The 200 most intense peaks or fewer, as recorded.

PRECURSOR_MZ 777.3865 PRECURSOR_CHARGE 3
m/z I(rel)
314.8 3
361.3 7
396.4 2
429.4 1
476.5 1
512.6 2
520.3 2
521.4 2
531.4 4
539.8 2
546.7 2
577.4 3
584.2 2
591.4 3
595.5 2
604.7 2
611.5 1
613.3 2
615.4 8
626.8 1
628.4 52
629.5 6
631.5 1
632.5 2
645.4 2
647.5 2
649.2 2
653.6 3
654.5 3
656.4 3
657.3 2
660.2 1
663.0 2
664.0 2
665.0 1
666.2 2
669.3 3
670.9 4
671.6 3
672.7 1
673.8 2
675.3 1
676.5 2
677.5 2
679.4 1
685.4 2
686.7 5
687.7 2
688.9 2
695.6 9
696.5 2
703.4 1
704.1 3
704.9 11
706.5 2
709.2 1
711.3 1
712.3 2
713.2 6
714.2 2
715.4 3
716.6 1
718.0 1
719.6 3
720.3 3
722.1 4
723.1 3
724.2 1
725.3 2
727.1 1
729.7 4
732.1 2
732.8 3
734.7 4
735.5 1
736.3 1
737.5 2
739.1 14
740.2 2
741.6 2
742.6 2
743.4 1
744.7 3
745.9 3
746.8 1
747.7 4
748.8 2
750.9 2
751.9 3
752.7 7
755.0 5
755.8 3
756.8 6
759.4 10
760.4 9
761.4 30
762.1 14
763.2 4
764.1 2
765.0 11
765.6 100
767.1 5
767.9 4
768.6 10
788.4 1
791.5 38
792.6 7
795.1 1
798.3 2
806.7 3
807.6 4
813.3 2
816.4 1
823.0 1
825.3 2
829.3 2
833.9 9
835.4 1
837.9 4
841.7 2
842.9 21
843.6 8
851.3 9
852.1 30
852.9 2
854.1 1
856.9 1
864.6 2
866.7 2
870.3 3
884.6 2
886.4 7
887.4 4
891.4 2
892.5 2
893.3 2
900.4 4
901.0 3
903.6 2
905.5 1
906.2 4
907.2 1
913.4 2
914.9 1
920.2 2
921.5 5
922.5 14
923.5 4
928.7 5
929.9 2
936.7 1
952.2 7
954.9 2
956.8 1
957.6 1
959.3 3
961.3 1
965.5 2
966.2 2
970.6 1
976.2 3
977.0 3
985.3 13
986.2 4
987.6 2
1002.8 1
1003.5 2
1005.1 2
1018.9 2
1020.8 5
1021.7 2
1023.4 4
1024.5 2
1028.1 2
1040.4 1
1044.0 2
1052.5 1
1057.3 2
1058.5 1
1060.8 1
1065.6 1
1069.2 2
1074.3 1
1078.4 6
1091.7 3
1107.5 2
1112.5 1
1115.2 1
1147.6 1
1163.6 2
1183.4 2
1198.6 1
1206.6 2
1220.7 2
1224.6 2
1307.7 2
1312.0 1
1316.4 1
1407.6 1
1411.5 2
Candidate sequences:
1. KDLFAN(deam)TVLSGGSTM(ox)YPGIADR, favoured
2. KDLFANTVLSGGSTM(ox)YPGIADR selected as M+1, outside chance
A deamidated peptide is hard to tell from a heavier isotope of the unmodified one.
Observed mass: 2329.138 Da
Matched peaks under the best match: 361.3 is y3+, 531.4 is y5+, 628.4 is y6+, 629.5 is y6+ isotope, 761.4 is b15-H2O++ or y15-H2O++, 791.5 is y7+ or b7+, 842.9 is b16-H2O++, 852.1 is b16++, 987.6 is y19++

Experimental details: The protease here was trypsin. MS2 resolution: low (0.5 m/z tolerance).